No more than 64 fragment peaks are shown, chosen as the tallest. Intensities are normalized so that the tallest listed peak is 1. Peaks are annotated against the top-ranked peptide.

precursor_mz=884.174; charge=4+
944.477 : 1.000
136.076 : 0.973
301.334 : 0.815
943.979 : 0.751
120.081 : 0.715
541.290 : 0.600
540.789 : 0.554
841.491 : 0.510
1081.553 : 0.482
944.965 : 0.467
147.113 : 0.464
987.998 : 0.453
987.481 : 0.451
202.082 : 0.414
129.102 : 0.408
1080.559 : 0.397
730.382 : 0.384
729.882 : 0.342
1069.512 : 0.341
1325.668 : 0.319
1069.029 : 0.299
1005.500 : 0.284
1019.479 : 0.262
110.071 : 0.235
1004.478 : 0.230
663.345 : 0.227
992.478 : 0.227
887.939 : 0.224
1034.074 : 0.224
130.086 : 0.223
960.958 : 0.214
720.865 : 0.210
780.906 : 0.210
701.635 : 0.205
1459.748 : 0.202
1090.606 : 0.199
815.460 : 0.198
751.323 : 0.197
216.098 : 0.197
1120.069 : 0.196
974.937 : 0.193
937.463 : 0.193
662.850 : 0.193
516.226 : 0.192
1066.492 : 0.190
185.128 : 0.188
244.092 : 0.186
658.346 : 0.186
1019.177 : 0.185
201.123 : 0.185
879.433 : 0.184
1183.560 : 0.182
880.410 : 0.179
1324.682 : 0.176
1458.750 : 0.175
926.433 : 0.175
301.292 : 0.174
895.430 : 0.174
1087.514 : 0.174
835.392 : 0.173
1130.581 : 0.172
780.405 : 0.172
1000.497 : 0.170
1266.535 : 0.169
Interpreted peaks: imm F at 120.08, y1-18 at 129.10, y1-17 at 130.09, imm Y at 136.08, y1 at 147.11, y15-18(2+) at 720.87, y15(2+) at 729.88, y15(2+) M+1 at 730.38, b7 at 751.32, y16(2+) at 780.41, y16(2+) M+1 at 780.91, y8 at 841.49, y19(2+) at 943.98, y19(2+) M+1 at 944.48, y20(2+) at 987.48, b10 at 1066.49, y21(2+) at 1069.03, b12-18 at 1266.54, y15 at 1458.75, y15 M+1 at 1459.75
Ranked matches:
1) SGSEYNLPAFMSLYSPTETPSGSSTTPSSGRPLK (highly likely, 90%)
Formula: C153H237N39O55S | Monoisotopic mass: 3532.6668 Da | Protein match: Protein bassoon (Bsn, O88737) | Residues: 1159-1192 | Protein's organism: Mus musculus | Neutral mass: 3532.667 Da | Residues the ladder does not order: S1-L7, P8-F10, M11-L13, P16-E18, P20-T26, P27-L33

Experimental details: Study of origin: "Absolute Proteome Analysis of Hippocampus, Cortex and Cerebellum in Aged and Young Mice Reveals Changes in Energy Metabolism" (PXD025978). This sample is of Mus musculus origin. The sample: strain: C57BL/10J; extract: SDS lysate, MED FASP LysC and trypsin digest. Proteins were proteolysed with trypsin. The fragmentation method was HCD, and the measurements were made on Q Exactive HF.